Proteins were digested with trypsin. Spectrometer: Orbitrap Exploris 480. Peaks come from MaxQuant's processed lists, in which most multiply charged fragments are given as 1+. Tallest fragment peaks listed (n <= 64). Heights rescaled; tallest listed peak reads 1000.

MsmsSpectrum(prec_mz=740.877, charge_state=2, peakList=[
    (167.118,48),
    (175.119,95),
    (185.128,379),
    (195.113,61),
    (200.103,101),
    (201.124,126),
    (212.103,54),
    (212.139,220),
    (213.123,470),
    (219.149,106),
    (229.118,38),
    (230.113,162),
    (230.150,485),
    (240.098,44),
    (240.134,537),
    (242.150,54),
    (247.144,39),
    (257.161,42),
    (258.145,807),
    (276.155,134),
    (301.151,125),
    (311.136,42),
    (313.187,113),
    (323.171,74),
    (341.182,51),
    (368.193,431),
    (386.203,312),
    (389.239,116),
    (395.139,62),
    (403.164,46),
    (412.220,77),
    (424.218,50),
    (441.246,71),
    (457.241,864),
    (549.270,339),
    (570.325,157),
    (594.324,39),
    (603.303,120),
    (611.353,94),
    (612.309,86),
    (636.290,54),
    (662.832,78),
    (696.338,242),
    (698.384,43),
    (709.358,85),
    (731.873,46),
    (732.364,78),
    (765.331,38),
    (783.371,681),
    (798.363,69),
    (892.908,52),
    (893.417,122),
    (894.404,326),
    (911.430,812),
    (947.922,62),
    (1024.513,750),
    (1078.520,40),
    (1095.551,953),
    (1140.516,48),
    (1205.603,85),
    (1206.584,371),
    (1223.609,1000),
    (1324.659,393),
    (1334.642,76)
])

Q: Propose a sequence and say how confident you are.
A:
  (cam)-VTQAIQSFC(cam)LEK | 85%

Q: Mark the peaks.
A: 1223.61: y10, 1095.55: y9, 457.24: b4, 911.43: y7, 258.15: b2, 1024.51: y8, 783.37: y6, 240.13: b2-H2O, 230.15: a2, 368.19: b3-H2O, 1324.66: y11, 185.13: int(AI), 1206.58: y10-NH3, 549.27: y4, 894.40: y7-NH3, 386.20: b3, 696.34: y5, 230.11: int(TQ), 570.33: b5, 276.16: y2, 301.15: int(TQA), 893.42: y7-H2O, 603.30: y10-H2O^2, 389.24: y3, 313.19: int(QAI), 200.10: int(QA), 612.31: y10^2, 1205.60: b10, 732.36: prec-NH3^2, 662.83: y11^2, 1334.64: b11, 441.25: int(QAIQ), 395.14: int(SFC(cam)), 212.10: int(TQ-H2O), 242.15: int(IQ), 731.87: prec-H2O^2, 403.16: int(C(cam)LE), 698.38: b6, 1078.52: y9-NH3

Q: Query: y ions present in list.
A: y2, y3, y4, y5, y6, y7, y8, y9, y10 and y11.

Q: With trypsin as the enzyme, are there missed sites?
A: The peptide contains none.

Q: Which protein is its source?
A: Double-strand break repair protein MRE11 (MRE11, P49959), residues 328 to 339.